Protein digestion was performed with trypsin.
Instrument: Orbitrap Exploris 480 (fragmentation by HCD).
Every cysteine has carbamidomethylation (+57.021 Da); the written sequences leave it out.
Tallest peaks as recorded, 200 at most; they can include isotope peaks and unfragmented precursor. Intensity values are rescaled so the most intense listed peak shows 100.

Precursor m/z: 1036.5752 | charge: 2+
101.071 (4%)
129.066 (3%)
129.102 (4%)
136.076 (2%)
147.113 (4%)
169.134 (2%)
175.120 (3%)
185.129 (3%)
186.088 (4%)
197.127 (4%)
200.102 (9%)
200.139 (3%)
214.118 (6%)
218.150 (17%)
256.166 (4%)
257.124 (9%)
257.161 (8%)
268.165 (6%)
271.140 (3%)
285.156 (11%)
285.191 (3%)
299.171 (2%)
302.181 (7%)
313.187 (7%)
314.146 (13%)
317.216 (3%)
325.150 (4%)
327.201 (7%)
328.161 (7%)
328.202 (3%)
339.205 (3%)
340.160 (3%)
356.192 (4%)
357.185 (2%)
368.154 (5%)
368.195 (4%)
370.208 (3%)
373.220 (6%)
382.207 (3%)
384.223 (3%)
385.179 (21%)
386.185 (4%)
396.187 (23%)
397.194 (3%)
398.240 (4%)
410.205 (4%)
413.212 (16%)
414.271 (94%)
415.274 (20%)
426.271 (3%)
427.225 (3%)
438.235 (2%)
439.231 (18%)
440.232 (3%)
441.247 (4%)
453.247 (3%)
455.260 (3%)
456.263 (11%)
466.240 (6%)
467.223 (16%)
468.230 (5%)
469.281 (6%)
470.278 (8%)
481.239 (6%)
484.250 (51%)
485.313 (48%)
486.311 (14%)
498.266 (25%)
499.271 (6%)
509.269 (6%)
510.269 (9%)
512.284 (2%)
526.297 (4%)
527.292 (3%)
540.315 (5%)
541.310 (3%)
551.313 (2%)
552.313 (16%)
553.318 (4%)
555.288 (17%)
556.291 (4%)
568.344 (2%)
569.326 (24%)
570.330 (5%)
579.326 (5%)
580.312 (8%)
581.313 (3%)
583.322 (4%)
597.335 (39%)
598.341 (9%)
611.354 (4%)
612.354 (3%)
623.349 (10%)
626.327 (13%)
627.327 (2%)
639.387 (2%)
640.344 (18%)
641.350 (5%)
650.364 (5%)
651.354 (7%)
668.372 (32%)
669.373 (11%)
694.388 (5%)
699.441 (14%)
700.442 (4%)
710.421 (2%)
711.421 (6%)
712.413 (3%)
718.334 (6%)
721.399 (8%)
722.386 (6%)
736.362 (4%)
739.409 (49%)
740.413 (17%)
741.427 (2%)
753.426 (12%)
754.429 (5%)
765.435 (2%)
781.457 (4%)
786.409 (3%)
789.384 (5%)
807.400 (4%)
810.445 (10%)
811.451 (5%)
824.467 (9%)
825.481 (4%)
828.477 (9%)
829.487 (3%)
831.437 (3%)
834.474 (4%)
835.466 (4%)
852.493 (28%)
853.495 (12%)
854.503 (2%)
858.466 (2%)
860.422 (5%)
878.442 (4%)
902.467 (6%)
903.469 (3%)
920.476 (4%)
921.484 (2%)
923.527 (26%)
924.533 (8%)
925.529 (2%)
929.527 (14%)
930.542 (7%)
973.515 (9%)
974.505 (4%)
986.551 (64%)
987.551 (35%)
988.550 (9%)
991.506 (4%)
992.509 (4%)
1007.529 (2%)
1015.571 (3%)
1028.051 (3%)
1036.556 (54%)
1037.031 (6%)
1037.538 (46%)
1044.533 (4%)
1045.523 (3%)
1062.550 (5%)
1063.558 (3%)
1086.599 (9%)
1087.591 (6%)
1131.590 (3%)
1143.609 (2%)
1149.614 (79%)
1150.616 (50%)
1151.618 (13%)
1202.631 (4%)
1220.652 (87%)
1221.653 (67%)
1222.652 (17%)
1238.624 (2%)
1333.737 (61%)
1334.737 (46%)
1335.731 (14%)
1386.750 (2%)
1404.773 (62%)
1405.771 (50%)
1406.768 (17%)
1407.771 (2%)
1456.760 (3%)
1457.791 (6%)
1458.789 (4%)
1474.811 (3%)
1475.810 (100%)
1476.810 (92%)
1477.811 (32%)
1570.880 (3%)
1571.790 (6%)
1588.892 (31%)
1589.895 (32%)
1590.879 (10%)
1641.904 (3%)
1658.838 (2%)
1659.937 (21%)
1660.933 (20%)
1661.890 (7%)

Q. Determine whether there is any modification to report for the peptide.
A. No, none.

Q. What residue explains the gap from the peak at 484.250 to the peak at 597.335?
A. Subtraction gives 113.085, which matches the residue mass of leucine or isoleucine (L/I) (113.084).

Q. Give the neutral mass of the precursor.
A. The value is 2071.136 Da, the product of (m/z − 1.00728) and 2.

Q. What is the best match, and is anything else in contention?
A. VGGAQAIAALAYGTETIAPVAK
Estimated probability: 99%

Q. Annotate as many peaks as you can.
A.
- 101.071: immonium Q
- 129.066: internal-GA
- 129.102: a2+
- 136.076: immonium Y
- 147.113: y1+
- 169.134: internal-PV-CO
- 185.129: internal-AI
- 186.088: internal-GGA
- 197.127: internal-PV
- 200.102: internal-AQ
- 200.139: y2-H2O+
- 214.118: b3+
- 218.150: y2+
- 256.166: internal-AIA
- 257.124: internal-GAQ
- 257.161: a4+
- 268.165: internal-APV
- 271.140: internal-AQA
- 285.156: b4+
- 313.187: internal-QAI
- 314.146: internal-GGAQ
- 317.216: y3+
- 327.201: internal-AIAA
- 328.161: internal-GAQA
- 328.202: internal-AIAA isotope
- 339.205: internal-APVA
- 384.223: internal-AQAI
- 396.187: b5-NH3+
- 397.194: b5-NH3+ isotope
- 413.212: b5+
- 414.271: y4+
- 415.274: y4+ isotope
- 466.240: b6-H2O+
- 467.223: b6-NH3+
- 468.230: b6-NH3+ isotope
- 484.250: b6+
- 579.326: b7-H2O+
- 580.312: b7-NH3+
- 581.313: b7-NH3+ isotope
- 597.335: b7+
- 598.341: b7+ isotope
- 650.364: b8-H2O+
- 668.372: b8+
- 669.373: b8+ isotope
- 699.441: y7+
- 700.442: y7+ isotope
- 721.399: b9-H2O+
- 722.386: b9-NH3+
- 739.409: b9+
- 740.413: b9+ isotope
- 828.477: y8+
- 829.487: y8+ isotope
- 835.466: b10-NH3+
- 852.493: b10+
- 853.495: b10+ isotope
- 854.503: b10+ 2nd isotope
- 923.527: b11+
- 924.533: b11+ isotope
- 925.529: b11+ 2nd isotope
- 929.527: y9+
- 986.551: y10+
- 987.551: y10+ isotope
- 988.550: y10+ 2nd isotope
- 1028.051: precursor-NH3++
- 1086.599: b12+
- 1143.609: b13+
- 1149.614: y11+
- 1150.616: y11+ isotope
- 1151.618: y11+ 2nd isotope
- 1202.631: y12-H2O+
- 1220.652: y12+
- 1221.653: y12+ isotope
- 1222.652: y12+ 2nd isotope
- 1333.737: y13+
- 1334.737: y13+ isotope
- 1335.731: y13+ 2nd isotope
- 1386.750: y14-H2O+
- 1404.773: y14+
- 1405.771: y14+ isotope
- 1406.768: y14+ 2nd isotope
- 1407.771: y14+ 3rd isotope
- 1457.791: y15-H2O+
- 1458.789: y15-H2O+ isotope
- 1475.810: y15+
- 1476.810: y15+ isotope
- 1477.811: y15+ 2nd isotope
- 1570.880: y16-H2O+
- 1588.892: y16+
- 1589.895: y16+ isotope
- 1659.937: y17+
- 1660.933: y17+ isotope

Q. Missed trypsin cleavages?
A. None were missed.

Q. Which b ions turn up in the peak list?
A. b3, b4, b5, b6, b7, b8, b9, b10, b11, b12 and b13.

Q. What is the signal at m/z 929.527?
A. m/z 929.527, ion y9+, the last 9 residues (TETIAPVAK), charge 1+.